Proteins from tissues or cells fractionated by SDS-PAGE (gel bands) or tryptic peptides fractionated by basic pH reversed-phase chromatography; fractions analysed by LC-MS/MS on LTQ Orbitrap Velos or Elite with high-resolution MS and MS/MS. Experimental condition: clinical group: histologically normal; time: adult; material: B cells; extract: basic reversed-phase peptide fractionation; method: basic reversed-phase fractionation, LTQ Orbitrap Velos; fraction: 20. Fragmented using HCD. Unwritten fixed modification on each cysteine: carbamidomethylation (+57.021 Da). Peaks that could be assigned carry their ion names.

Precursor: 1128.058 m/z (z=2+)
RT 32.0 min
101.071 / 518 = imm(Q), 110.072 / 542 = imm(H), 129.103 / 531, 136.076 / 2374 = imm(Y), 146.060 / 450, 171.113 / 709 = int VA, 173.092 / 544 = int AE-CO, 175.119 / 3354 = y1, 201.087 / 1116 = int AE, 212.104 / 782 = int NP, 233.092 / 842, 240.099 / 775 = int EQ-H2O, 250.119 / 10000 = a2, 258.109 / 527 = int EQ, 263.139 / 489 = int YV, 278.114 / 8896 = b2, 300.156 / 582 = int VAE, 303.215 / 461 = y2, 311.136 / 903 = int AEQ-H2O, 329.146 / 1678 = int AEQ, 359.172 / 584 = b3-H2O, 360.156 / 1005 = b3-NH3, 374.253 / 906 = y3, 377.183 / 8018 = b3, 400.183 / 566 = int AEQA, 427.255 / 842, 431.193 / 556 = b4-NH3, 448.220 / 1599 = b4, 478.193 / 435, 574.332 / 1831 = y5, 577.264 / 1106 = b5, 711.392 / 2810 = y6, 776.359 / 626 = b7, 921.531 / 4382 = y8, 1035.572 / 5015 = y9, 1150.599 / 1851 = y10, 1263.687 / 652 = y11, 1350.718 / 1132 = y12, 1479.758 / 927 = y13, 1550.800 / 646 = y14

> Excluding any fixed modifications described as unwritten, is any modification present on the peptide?
The answer is no.

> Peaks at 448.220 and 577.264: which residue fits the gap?
The gap equals 129.044 and corresponds to glutamate (E), which has a residue mass of 129.043.

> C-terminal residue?
Arginine, i.e. R.

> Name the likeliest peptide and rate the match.
NYVAEQAESIDNPLHEAAKR (confidence 0.99)

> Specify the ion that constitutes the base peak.
The peak at m/z 250.119 belongs to a2, i.e. the first 2 residues (NY), charge 1+, minus CO.

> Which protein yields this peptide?
Osteoclast-stimulating factor 1 (OSTF1, Q92882), residues 64 to 83.

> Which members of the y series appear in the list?
y1, y2, y3, y5, y6, y8, y9, y10, y11, y12, y13 and y14.